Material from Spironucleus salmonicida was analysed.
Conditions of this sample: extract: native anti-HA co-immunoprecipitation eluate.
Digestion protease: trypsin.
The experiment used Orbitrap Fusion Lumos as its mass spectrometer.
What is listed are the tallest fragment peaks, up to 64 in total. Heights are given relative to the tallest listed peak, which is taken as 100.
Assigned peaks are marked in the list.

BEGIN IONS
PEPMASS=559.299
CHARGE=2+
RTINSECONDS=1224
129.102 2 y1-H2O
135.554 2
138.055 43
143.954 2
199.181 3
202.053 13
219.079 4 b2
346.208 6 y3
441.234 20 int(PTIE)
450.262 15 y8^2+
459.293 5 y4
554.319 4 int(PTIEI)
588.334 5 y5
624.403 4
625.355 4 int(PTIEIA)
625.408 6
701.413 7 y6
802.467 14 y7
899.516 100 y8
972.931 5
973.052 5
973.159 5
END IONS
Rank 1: AM[Oxidation]PTIEIAQK 99%
Mods: oxidation on M2
Molecular formula: C48H84N12O16S
Theoretical neutral mass: 1116.5849 Da
Bonds covered: 6 of 9
Source protein: Protein kinase domain-containing protein (SS50377_18364, V6LC62)
Position in protein: 984-993
Observed mass: 1116.583 Da
Order taken from the database: A1-M2, A8-K10